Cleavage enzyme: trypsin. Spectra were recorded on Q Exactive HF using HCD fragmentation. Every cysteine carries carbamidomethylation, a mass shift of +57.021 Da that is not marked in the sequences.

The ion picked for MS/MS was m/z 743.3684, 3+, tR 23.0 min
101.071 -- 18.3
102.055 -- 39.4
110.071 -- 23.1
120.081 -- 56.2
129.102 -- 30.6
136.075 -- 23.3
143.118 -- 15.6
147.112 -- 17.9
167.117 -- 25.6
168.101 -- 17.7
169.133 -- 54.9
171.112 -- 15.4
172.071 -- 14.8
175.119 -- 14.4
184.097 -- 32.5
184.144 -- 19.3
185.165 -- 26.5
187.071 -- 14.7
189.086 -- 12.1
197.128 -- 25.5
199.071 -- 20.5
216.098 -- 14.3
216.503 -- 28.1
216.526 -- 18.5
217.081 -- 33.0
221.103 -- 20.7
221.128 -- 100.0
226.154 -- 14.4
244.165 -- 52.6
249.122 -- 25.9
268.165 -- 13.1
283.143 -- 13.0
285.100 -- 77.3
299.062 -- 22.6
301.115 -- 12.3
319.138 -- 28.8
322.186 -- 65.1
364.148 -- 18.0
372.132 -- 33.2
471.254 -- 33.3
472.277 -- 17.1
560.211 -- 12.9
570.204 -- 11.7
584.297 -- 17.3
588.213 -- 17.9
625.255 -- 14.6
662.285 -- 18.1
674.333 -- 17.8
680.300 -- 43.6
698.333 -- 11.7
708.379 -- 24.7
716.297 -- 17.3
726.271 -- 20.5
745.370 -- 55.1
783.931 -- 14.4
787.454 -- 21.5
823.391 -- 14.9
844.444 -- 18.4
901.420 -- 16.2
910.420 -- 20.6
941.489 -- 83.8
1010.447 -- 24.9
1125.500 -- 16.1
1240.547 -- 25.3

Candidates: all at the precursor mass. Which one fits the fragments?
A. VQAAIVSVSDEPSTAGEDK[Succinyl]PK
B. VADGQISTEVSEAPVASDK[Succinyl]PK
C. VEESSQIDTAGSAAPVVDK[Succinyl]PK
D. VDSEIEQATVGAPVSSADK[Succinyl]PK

B
How many b and y ions does each candidate match? 3 for A, 11 for B, 3 for C and 4 for D.

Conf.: confident
Matched peaks: y1 +K = 147.112; y2 +P = 244.165; y3 +K[Succinyl] = 472.277; y5 +SD = 674.333; y6 +A = 745.370; y7 +V = 844.444; y8 +P = 941.489; y8++ = 471.254; b2 +VA = 171.112; b6 = 584.297; b9 +STE = 901.420; y1-H2O = 129.102; y2-H2O = 226.154; a2 = 143.118; int APV = 268.165; int DGQ = 301.115; int PVASDK[Succinyl] = 698.333; imm Q = 101.071; imm E = 102.055